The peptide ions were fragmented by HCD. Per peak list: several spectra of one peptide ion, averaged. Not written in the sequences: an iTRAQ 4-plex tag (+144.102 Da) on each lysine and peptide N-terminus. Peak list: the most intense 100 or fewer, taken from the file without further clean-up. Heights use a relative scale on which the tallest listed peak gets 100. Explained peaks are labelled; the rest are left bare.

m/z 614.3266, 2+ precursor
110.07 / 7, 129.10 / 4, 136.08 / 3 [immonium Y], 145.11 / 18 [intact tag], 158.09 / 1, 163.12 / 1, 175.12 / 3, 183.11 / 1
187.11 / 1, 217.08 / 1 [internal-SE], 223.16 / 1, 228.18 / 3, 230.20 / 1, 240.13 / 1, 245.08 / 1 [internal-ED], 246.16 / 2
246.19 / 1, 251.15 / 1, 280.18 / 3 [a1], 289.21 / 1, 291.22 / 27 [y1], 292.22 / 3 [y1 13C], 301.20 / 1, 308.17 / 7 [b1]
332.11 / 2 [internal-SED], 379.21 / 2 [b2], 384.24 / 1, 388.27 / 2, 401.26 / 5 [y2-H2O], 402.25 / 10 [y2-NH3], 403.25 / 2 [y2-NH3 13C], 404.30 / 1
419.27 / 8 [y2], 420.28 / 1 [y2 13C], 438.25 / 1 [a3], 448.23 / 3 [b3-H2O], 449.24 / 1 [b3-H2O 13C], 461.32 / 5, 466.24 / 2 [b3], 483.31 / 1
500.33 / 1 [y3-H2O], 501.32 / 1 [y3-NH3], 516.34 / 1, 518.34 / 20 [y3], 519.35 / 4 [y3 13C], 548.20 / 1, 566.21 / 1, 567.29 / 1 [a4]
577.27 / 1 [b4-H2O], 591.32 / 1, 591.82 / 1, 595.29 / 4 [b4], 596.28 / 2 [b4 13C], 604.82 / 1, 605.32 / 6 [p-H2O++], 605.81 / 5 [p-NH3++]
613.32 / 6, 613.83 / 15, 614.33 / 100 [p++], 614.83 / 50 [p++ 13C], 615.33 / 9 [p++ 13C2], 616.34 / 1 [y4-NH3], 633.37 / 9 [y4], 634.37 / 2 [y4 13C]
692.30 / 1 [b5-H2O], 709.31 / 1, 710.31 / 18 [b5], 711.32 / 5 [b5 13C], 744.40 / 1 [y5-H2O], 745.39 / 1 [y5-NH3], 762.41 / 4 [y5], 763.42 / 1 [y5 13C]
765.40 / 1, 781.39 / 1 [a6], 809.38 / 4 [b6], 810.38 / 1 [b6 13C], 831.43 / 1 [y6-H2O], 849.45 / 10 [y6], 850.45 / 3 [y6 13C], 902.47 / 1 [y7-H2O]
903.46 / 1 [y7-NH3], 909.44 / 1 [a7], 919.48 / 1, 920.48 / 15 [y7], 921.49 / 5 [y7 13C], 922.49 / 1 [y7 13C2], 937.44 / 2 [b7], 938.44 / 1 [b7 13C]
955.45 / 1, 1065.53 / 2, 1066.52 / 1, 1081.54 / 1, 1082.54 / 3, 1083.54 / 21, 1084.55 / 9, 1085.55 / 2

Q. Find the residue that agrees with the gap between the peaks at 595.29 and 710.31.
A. A residue mass of 115.03, that of aspartate (D), matches the observed gap of 115.02.

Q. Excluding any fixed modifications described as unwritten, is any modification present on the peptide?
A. The answer is no.

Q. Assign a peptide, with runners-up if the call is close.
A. YASEDVQK [99%]

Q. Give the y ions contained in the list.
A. y1, y2, y3, y4, y5, y6 and y7.

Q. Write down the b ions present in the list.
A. b1, b2, b3, b4, b5, b6 and b7.